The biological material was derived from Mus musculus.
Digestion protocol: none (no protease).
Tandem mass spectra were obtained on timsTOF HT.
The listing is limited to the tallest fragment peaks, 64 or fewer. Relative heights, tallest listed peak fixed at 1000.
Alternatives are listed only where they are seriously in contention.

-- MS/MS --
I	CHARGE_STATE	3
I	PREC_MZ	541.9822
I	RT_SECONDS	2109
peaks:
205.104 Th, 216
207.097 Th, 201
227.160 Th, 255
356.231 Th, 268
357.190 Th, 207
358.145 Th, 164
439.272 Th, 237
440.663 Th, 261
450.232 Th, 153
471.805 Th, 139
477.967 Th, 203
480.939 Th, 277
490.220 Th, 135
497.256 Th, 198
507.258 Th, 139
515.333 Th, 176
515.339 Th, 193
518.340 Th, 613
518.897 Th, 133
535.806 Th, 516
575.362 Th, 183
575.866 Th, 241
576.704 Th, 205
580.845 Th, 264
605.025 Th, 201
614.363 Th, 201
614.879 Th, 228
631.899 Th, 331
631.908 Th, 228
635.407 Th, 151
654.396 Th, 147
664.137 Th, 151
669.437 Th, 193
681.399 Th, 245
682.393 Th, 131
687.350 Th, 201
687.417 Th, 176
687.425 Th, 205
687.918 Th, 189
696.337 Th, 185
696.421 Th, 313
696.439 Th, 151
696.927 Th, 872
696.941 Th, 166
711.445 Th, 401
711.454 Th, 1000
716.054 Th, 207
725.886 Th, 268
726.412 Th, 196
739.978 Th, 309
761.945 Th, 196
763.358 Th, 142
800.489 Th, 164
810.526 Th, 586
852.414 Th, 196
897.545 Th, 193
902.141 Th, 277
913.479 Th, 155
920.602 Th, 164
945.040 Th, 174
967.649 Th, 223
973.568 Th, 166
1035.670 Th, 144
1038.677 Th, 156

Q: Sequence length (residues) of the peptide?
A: The peptide has 14 residues.

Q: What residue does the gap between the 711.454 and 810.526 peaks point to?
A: Spacing 99.072 -> valine (V), residue mass 99.068.

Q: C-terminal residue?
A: R (arginine).

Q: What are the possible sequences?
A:
  TMEINPKVPVNLLR	99%

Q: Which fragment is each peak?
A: y4+ at 515.333 | y6+ at 711.454 | y6++ at 356.231 | y7+ at 810.526 | y9+ at 1035.670 | y9++ at 518.340 | y10++ at 575.362 | y11++ at 631.899 | y12++ at 696.421 | y13++ at 761.945 | b8+ at 913.479 | y12-H2O++ at 687.417 | y12-NH3++ at 687.918 | b9-NH3++ at 497.256 | a2+ at 205.104 | int. NPKV at 439.272 | y10++ 13C at 575.866

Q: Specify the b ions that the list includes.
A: b8.

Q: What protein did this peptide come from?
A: Cytoplasmic dynein 1 heavy chain 1 (Dync1h1, Q9JHU4), residues 4125 to 4138.